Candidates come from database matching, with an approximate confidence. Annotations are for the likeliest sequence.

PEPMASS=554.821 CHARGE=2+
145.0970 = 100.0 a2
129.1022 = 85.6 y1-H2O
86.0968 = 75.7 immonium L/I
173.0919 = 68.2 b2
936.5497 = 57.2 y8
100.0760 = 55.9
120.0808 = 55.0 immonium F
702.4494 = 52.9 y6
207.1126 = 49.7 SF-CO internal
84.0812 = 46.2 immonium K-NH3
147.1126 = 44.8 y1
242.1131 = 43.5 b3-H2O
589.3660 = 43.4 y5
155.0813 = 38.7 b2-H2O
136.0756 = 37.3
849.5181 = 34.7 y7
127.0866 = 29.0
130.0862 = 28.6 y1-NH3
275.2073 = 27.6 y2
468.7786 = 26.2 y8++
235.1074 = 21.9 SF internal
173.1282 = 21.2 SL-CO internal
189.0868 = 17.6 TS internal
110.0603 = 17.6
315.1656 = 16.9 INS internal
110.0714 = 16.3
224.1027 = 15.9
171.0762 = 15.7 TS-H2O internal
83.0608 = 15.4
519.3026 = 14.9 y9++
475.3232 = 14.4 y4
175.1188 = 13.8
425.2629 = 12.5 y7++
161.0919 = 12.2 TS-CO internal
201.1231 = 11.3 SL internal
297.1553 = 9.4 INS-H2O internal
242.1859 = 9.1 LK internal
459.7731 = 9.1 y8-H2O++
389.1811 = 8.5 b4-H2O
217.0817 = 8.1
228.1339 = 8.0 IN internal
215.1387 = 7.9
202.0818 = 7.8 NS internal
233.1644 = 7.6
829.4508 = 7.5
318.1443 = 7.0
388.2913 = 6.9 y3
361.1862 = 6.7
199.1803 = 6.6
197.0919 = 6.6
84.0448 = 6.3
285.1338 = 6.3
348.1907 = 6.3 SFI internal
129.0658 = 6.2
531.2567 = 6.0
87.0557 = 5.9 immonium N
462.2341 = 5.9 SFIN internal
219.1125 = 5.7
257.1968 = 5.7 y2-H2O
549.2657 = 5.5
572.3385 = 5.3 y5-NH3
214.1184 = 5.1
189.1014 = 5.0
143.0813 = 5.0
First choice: ATSFINSLKK (confidence 0.99)
Modifications: none
Formula: C50H85N13O15
Bond coverage: 9 of 9
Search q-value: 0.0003
Source protein: Uncharacterized protein (Cthe_1212, A3DER5)
Protein positions: 53-62
Species: Acetivibrio thermocellus
Order not fixed by the main ion series: none

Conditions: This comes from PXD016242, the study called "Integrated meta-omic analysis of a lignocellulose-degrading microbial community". Sample details: organism: SEM1b microbial consortium (Ruminiclostridium thermocellum, Coprothermobacter proteolyticus, Methanothermobacter thermautotrophicus and others); material: cells from culture; medium: spruce cellulose medium; time: 13 h. The digestion used trypsin. The peptide ions were fragmented by HCD; the mass spectrometer was Q Exactive.